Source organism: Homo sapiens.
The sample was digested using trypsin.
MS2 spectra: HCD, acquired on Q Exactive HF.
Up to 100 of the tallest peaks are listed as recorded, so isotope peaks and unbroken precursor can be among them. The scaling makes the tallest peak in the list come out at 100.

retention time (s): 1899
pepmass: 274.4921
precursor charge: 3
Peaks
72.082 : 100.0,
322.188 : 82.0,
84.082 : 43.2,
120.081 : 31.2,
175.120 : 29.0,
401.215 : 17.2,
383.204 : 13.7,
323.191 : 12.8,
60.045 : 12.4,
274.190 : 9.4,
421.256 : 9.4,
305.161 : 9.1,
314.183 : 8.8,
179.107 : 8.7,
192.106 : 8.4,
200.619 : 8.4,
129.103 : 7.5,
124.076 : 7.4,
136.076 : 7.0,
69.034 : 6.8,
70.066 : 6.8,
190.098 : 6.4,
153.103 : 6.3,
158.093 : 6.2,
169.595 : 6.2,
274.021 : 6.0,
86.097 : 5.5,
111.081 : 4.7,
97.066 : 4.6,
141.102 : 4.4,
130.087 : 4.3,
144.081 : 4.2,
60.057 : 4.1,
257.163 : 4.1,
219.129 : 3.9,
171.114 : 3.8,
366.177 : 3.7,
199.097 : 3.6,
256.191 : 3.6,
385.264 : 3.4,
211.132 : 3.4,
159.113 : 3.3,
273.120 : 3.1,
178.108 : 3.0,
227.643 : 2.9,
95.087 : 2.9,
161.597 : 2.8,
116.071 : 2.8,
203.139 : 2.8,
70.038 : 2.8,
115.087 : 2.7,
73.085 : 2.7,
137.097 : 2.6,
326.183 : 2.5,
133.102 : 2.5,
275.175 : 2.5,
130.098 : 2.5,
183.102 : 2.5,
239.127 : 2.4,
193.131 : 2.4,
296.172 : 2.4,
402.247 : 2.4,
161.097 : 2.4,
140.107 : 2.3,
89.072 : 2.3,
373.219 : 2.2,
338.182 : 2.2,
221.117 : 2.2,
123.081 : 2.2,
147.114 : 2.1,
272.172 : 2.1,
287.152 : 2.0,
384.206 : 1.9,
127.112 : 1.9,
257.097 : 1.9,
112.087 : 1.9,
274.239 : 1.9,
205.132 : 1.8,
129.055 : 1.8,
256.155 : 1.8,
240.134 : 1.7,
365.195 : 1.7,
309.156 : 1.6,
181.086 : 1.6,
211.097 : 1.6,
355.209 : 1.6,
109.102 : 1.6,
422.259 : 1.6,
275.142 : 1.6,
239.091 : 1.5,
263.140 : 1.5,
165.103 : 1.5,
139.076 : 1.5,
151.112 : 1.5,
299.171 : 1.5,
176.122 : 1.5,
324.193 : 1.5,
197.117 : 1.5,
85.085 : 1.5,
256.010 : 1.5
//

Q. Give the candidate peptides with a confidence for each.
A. KGAGSVFR, probability 98%

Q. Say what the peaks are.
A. 60.045 = imm(S), 72.082 = imm(V), 73.085 = imm(V) isotope, 84.082 = imm(K-NH3), 85.085 = imm(K-NH3) isotope, 112.087 = imm(R-NH3), 120.081 = imm(F), 158.093 = y1-NH3, 161.597 = y2++, 175.120 = y1, 176.122 = y1 isotope, 192.106 = b5-H2O++, 211.132 = y3++, 240.134 = b3-NH3, 257.163 = b3, 273.120 = GAGS internal, 296.172 = b4-H2O, 305.161 = y2-NH3, 314.183 = b4, 322.188 = y2, 323.191 = y2 isotope, 324.193 = y2 2nd isotope, 338.182 = y7-H2O++, 373.219 = a5, 383.204 = b5-H2O, 384.206 = b5-H2O isotope, 401.215 = b5, 421.256 = y3, 422.259 = y3 isotope

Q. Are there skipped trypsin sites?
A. 1, namely after K1.

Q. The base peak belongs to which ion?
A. Assignment for m/z 72.082: imm(V), i.e. the immonium ion of valine.

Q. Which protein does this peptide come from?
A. Large ribosomal subunit protein uL2 (RPL8, P62917), residues 10 to 17.